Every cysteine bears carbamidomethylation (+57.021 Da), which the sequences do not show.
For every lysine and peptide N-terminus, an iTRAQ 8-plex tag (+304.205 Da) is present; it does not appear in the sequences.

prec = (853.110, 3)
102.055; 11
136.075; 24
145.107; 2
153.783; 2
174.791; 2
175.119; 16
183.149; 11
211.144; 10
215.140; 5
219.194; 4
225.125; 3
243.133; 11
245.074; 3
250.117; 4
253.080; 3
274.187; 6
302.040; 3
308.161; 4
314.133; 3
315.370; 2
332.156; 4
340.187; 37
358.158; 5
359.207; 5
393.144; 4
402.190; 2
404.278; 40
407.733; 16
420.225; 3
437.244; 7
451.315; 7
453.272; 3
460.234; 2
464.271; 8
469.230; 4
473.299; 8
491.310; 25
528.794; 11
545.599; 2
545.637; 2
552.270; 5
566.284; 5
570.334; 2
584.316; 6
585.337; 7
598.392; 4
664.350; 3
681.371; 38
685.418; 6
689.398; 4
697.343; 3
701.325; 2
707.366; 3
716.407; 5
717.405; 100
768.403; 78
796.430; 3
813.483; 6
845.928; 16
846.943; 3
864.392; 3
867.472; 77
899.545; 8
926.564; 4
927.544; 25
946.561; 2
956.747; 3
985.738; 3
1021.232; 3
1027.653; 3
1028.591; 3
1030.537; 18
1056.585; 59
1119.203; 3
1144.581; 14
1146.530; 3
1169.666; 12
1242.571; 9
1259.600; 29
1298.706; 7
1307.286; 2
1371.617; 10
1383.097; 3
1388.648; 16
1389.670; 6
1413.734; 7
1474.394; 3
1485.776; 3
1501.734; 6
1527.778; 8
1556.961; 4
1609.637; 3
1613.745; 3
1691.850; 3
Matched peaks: 102.055 = E immonium | 136.075 = Y immonium | 175.119 = y1 | 183.149 = int(PL-CO) | 211.144 = int(PL) | 215.140 = int(LE-CO) | 225.125 = int(LE-H2O) | 243.133 = int(LE) | 245.074 = int(ED) | 274.187 = y2 | 314.133 = int(SPE) | 340.187 = int(EPL) | 358.158 = int(LED) | 404.278 = b1 | 420.225 = y3-NH3 | 437.244 = y3 | 453.272 = int(PLEL) | 469.230 = int(EPLE) | 473.299 = b2-H2O | 491.310 = b2 | 566.284 = int(PEPLE) | 584.316 = y4 | 664.350 = y5-NH3 | 681.371 = y5 | 697.343 = int(PLELED) | 717.405 = b4 | 768.403 = y6 | 867.472 = y7 | 899.545 = a6 | 927.544 = b6 | 1028.591 = a7 | 1030.537 = y8 | 1056.585 = b7 | 1144.581 = y9 | 1169.666 = b8 | 1242.571 = y10-NH3 | 1259.600 = y10 | 1298.706 = b9 | 1371.617 = y11-NH3 | 1388.648 = y11 | 1413.734 = b10 | 1501.734 = y12 | 1527.778 = b11 | 1613.745 = y13-NH3
Best match: VSPEPLELEDNYVSPFYVR (confidence 99%)
Modified residues: only the fixed ones
Calculated mass: 2556.3055 Da
Intensity explained: 79%
Backbone bonds with an ion: 16 of 18
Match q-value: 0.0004
Taxon: Phaeodactylum tricornutum
Observed mass: 2556.308 Da
Residues the ladder does not order: P3-E4, P5-L6

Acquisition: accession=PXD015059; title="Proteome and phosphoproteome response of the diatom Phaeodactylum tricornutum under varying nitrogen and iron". The material is from Phaeodactylum tricornutum. The sample: material: cells. The proteins had been digested by trypsin. Analysis was carried out on LTQ Orbitrap Velos.